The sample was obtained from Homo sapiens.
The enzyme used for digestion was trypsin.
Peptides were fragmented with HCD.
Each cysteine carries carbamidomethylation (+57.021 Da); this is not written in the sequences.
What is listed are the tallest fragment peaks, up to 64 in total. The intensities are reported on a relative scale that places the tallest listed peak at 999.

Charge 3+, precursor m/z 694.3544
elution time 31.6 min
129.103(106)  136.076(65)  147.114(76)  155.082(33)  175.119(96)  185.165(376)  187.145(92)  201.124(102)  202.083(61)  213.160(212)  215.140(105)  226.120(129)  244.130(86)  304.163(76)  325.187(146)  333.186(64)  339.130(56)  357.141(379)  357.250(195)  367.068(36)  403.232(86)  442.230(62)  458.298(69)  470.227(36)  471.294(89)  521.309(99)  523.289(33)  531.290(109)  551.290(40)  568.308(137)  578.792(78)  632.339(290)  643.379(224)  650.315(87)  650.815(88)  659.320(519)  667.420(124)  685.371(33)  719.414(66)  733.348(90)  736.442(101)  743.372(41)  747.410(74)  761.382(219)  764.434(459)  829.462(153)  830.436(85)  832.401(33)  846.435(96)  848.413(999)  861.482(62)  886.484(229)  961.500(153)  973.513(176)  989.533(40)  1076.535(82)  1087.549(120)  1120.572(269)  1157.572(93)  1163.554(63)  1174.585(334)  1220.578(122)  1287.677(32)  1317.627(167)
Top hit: N[Deamidated]KPQVPVPGSDISETQVER (0.75); or NKPQ[Deamidated]VPVPGSDISETQVER (0.20)
From protein: PIN2/TERF1-interacting telomerase inhibitor 1 (PINX1, Q96BK5); Protein positions: 191-209; Species: Homo sapiens; Observed mass: 2080.041 Da
Peak labels (first sequence): int. PG 155.082; y1 175.119; int. IS 201.124; b2-H2O 226.120; b2 244.130; y2 304.163; int. PQV 325.187; b6++ 333.186; int. PGSD 357.141; y3 403.232; int. PGSDI 470.227; int. PQVPV 521.309; y4 531.290; b5 568.308; y5 632.339; y12-H2O++ 650.315; y12-H2O++ iso1 650.815; y12++ 659.320; a7 736.442; y6-H2O 743.372; b7-NH3 747.410; y6 761.382; b7 764.434; y7 848.413; b8 861.482; y8 961.500; y9 1076.535; b11 1120.572; y10 1163.554; y11 1220.578; y12 1317.627